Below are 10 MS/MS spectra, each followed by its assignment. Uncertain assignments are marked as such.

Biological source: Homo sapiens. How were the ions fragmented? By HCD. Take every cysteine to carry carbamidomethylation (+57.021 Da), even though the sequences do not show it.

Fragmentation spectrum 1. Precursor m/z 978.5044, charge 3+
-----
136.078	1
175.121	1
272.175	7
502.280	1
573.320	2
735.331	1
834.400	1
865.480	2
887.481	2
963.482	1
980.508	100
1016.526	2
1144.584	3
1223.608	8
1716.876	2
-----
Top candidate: GYMKHATKTAKDALSSVQESQVAQQAR (90%)
Observed mass: 2932.491 Da
Peaks accounted for: 175.121 is y1 +R, 502.280 is y4 +QQA, 573.320 is y5 +A, 887.481 is y8 +SQV, 1016.526 is y9 +E, 1144.584 is y10 +Q, 1716.876 is y16, 136.078 is imm(Y)

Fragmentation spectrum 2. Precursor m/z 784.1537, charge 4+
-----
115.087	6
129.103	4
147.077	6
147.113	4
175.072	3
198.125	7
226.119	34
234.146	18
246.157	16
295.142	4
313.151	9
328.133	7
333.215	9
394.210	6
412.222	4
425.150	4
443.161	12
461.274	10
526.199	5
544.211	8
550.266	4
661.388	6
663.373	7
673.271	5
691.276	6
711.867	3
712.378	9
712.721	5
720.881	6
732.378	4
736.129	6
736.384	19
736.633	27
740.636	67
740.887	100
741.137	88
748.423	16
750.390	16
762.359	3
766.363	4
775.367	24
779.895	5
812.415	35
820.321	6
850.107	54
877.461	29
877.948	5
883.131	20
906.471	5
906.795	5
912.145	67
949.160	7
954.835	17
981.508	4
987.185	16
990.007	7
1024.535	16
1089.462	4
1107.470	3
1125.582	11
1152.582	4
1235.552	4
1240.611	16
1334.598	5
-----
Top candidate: SSPQSVLWNRPQPSEDRLPSQQGLAEAR (90%)
Observed mass: 3132.586 Da
Peaks accounted for: 246.157 is y2 +AR, 663.373 is y12^2, 720.881 is y13^2 +D, 877.461 is y16^2 +PSE, 990.007 is y18^2 +PQ, 712.378 is y19^3 +R, 750.390 is y20^3 +N, 812.415 is y21^3 +W, 850.107 is y22^3 +L, 883.131 is y23^3 +V, 912.145 is y24^3 +S, 954.835 is y25^3 +Q, 987.185 is y26^3 +P, 740.636 is y26^4, 175.072 is b2 +SS, 711.867 is y13-H2O^2, 981.508 is y18-NH3^2, 147.077 is a2, 779.895 is prec-NH3^4, 295.142 is SPQ-H2O internal, 313.151 is SPQ internal, 412.222 is PQSV internal, 740.887 is y26^4 iso1, 741.137 is y26^4 iso2

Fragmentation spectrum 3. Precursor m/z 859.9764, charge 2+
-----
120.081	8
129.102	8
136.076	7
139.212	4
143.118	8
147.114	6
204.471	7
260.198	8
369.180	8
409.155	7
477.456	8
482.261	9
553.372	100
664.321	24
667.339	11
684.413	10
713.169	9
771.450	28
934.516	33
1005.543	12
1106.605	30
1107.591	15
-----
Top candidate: GILSEITAYSMPPVIK (99%)
Observed mass: 1717.938 Da
Peaks accounted for: 147.114 is y1 +K, 260.198 is y2 +I, 553.372 is y5 +PPV, 684.413 is y6 +M, 771.450 is y7 +S, 934.516 is y8 +Y, 1005.543 is y9 +A, 1106.605 is y10 +T, 129.102 is y1-H2O, 482.261 is b5-H2O, 143.118 is a2, 136.076 is imm(Y)

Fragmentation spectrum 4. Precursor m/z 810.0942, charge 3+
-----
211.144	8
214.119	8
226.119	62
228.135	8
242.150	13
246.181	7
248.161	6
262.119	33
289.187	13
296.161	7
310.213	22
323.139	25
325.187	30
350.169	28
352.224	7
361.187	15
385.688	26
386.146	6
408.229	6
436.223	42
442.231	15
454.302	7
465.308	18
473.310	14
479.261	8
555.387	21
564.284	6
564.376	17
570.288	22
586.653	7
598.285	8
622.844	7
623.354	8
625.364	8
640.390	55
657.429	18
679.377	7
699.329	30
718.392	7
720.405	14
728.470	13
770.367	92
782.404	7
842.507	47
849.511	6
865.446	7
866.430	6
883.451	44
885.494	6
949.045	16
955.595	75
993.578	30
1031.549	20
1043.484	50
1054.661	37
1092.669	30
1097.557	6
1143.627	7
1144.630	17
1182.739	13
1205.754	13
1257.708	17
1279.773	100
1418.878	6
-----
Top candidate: [Acetyl]-M[Oxidation]SASQLEALCPQVINAALALAAK (90%)
Observed mass: 2427.261 Da
Peaks accounted for: 289.187 is y3 +AAK, 473.310 is y5 +AL, 657.429 is y7 +AL, 728.470 is y8 +A, 842.507 is y9 +N, 955.595 is y10 +I, 1054.661 is y11 +V, 1279.773 is y13 +PQ, 640.390 is y13^2, 720.405 is y14^2 +C, 325.187 is PQV internal, 386.146 is CPQ internal, 442.231 is QLEA internal, 623.354 is PQVINA internal

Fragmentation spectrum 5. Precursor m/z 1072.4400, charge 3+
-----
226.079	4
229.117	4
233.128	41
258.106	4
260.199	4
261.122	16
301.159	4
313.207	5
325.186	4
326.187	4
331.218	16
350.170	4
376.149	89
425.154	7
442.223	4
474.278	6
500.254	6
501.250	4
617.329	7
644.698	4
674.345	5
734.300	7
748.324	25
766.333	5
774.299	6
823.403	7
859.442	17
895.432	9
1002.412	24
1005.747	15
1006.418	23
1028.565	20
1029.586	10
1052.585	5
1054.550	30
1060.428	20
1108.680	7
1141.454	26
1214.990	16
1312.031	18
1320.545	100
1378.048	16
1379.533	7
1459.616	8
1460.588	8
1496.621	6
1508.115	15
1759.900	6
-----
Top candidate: AQPYDPNFYDETYDYGGFTMMFDDRR as its M+1 isotope (80%) / AQ[Deamidated]PYDPNFYDETYDYGGFTMMFDDRR (5%)
A deamidated peptide is hard to tell from a heavier isotope of the unmodified one.
Observed mass: 3214.298 Da (M+1 peak)
Peaks accounted for, taking the likeliest candidate: 331.218 is y2 +RR, 748.324 is y12^2, 1002.412 is y16^2, 1141.454 is y18^2 +YD, 1214.990 is y19^2 +F, 1320.545 is y21^2 +PN, 1378.048 is y22^2 +D, 1508.115 is y24^2 +PY, 1005.747 is y24^3, 313.207 is y2-H2O, 1312.031 is y21-NH3^2, 376.149 is PYD internal

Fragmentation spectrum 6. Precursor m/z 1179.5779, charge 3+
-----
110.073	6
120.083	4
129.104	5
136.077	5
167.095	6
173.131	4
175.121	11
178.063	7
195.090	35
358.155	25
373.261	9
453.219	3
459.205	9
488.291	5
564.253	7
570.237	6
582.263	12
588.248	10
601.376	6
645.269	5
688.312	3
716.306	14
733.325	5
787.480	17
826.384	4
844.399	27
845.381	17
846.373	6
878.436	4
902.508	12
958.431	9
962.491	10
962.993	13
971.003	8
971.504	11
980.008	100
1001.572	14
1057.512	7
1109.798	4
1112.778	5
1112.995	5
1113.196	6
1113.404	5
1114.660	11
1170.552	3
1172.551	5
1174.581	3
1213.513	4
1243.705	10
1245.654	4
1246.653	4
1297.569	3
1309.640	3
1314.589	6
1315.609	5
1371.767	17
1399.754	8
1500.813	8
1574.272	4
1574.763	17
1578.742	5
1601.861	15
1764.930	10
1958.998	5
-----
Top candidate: NFVFGQSGAGNNWAKGHYTEGAELVDSVLDVVR (90%)
Observed mass: 3535.712 Da
Peaks accounted for: 175.121 is y1 +R, 373.261 is y3 +VV, 488.291 is y4 +D, 601.376 is y5 +L, 787.480 is y7 +SV, 902.508 is y8 +D, 1001.572 is y9 +V, 1114.660 is y10 +L, 1243.705 is y11 +E, 1371.767 is y13 +GA, 1500.813 is y14 +E, 1601.861 is y15 +T, 1764.930 is y16 +Y, 1958.998 is y18 +GH, 980.008 is y18^2, 971.003 is y18-H2O^2, 971.504 is y18-NH3^2, 167.095 is GH-CO internal, 195.090 is GH internal, 358.155 is GHY internal, 459.205 is GHYT internal, 110.073 is imm(H), 120.083 is imm(F), 136.077 is imm(Y)

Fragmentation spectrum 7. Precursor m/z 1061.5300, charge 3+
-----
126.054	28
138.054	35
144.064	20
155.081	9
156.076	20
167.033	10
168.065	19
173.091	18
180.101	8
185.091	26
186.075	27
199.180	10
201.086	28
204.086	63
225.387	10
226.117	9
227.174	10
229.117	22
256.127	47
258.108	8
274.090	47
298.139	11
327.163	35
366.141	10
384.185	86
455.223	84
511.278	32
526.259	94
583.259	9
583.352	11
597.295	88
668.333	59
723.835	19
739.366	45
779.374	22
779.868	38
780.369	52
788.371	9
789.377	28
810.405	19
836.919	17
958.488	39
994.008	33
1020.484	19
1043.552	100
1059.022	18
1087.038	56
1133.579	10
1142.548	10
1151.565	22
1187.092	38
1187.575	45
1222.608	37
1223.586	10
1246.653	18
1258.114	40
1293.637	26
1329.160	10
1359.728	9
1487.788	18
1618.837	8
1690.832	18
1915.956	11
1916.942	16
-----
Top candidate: [Acetyl]-AAAAGAAAAAAAEGEAPAEMGALLLEKETRGATE (99%)
Observed mass: 3181.568 Da
Peaks accounted for: 1020.484 is y9, 1133.579 is y10 +L, 1246.653 is y11 +L, 1359.728 is y12 +L, 1487.788 is y14 +GA, 1618.837 is y15 +M, 1915.956 is y18 +PAE, 958.488 is y18^2, 994.008 is y19^2 +A, 1087.038 is y21^2 +GE, 1151.565 is y22^2 +E, 1187.092 is y23^2 +A, 1222.608 is y24^2 +A, 1258.114 is y25^2 +A, 1293.637 is y26^2 +A, 1329.160 is y27^2 +A, 185.091 is b2 +[Acetyl]-AA, 256.127 is b3 +A, 327.163 is b4 +A, 384.185 is b5 +G, 455.223 is b6 +A, 526.259 is b7 +A, 597.295 is b8 +A, 668.333 is b9 +A, 739.366 is b10 +A, 810.405 is b11 +A, 1142.548 is y22-H2O^2, 155.081 is AT-H2O internal, 173.091 is AT internal, 199.180 is LL-CO internal, 201.086 is AE internal, 227.174 is LL internal, 258.108 is AEG internal, 298.139 is EAP internal

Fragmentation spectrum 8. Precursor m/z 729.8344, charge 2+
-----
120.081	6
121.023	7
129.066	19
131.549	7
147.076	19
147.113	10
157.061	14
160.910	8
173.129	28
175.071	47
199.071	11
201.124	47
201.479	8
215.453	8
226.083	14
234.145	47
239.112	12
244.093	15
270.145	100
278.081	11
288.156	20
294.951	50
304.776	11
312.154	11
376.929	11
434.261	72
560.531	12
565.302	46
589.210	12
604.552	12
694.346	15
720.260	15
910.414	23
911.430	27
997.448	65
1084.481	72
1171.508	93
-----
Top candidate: SSISSSSEEMSLSK (99%)
Observed mass: 1457.654 Da
Peaks accounted for: 147.113 is y1 +K, 234.145 is y2 +S, 434.261 is y4 +SL, 565.302 is y5 +M, 694.346 is y6 +E, 910.414 is y8 +SE, 997.448 is y9 +S, 1084.481 is y10 +S, 1171.508 is y11 +S, 175.071 is b2 +SS, 288.156 is b3 +I, 157.061 is b2-H2O, 270.145 is b3-H2O, 147.076 is a2, 173.129 is SI-CO internal, 201.124 is SI internal

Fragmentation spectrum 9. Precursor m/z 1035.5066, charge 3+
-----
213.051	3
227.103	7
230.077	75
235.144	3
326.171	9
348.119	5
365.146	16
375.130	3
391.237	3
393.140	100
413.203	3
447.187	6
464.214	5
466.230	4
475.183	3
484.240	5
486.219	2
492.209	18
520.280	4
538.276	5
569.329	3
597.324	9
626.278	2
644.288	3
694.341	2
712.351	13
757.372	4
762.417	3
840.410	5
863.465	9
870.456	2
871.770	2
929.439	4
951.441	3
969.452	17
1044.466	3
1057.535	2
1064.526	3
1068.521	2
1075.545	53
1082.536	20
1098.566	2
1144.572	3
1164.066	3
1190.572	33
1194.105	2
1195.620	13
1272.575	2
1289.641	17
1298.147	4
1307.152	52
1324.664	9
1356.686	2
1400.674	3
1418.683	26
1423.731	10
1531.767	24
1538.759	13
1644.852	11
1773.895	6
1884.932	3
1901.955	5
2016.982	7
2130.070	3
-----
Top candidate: DNYVPEVSALDQ[Deamidated]EIIEVDPDTKEMLKL (90%)
Observed mass: 3103.498 Da
Peaks accounted for: 1901.955 is y16, 2016.982 is y17 +D, 2130.070 is y18 +L, 1144.572 is y20^2 +SA, 1194.105 is y21^2 +V, 1307.152 is y23^2 +PE, 1356.686 is y24^2 +V, 230.077 is b2 +DN, 393.140 is b3 +Y, 492.209 is b4 +V, 1400.674 is y12-NH3, 1884.932 is y16-NH3, 1298.147 is y23-H2O^2, 213.051 is b2-NH3, 375.130 is b3-H2O, 475.183 is b4-NH3, 365.146 is a3, 227.103 is PE internal, 326.171 is VPE internal

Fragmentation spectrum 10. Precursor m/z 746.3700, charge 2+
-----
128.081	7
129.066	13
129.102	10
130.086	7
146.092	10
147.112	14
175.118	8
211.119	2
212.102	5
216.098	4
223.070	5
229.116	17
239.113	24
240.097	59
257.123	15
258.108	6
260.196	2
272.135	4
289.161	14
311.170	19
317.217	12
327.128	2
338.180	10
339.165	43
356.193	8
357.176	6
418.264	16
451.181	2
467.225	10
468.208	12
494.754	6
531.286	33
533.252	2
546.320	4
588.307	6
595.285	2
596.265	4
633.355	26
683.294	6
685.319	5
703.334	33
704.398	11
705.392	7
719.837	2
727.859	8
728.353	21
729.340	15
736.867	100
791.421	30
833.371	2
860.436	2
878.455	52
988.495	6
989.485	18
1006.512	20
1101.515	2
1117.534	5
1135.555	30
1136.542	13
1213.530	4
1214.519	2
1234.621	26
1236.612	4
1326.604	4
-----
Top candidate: QQVEQSSASQTGIK as its M+1 isotope (90%)
Observed mass: 1490.725 Da (M+1 peak)
Peaks accounted for: 147.112 is y1 +K, 260.196 is y2 +I, 317.217 is y3 +G, 418.264 is y4 +T, 546.320 is y5 +Q, 633.355 is y6 +S, 791.421 is y8 +SA, 878.455 is y9 +S, 1006.512 is y10 +Q, 1135.555 is y11 +E, 1234.621 is y12 +V, 257.123 is b2 +QQ, 356.193 is b3 +V, 129.102 is y1-H2O, 130.086 is y1-NH3, 860.436 is y9-H2O, 988.495 is y10-H2O, 989.485 is y10-NH3, 494.754 is y10-H2O^2, 1117.534 is y11-H2O, 239.113 is b2-H2O, 240.097 is b2-NH3, 338.180 is b3-H2O, 339.165 is b3-NH3, 467.225 is b4-H2O, 468.208 is b4-NH3, 595.285 is b5-H2O, 596.265 is b5-NH3, 683.294 is b6-NH3, 1213.530 is b12-H2O, 1214.519 is b12-NH3, 736.867 is prec-H2O^2, 216.098 is QS internal, 229.116 is VE internal, 258.108 is EQ internal, 357.176 is QVE internal